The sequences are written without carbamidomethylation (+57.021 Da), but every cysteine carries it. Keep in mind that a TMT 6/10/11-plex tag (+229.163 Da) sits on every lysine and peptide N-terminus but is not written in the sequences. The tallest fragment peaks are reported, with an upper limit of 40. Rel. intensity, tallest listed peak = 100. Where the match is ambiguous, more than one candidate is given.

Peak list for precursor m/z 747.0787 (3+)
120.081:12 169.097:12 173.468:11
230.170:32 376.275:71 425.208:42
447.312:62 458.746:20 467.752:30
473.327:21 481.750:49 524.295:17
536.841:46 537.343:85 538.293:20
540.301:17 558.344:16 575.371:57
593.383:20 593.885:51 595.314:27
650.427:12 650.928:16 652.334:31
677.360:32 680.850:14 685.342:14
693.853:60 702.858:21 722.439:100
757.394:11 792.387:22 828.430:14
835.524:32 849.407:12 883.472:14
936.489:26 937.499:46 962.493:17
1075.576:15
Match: YFHN(deam)GLINNTLFQAK - 0.99
Modifications: deamidation on N4 | Intensity explained: 61% | Bonds covered: 13 of 14
Peak identities: 120.081: Imm-F; 230.170: intact tag; 376.275: y1; 425.208: b5 2+; 447.312: y2; 481.750: b6 2+; 538.293: b7 2+; 540.301: b2; 558.344: y3-NH3; 575.371: y3; 595.314: b8 2+; 652.334: b9 2+; 677.360: b3; 693.853: b10-H2O 2+; 702.858: b10 2+; 722.439: y4; 792.387: b4; 835.524: y5; 849.407: b5; 962.493: b6; 1075.576: b7

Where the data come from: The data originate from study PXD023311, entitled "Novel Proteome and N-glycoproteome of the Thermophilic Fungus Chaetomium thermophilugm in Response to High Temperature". The sample analysed here came from Thermochaetoides thermophila. Sample details: strain: CGMCC 3.17990; material: mycelium; medium: CCM medium; time: 3 days growth; temperature: 30, 50 and 55 °C mixed in one TMT set; fraction: 3. Digestion: trypsin. Spectra from Q Exactive Plus, fragmentation method HCD.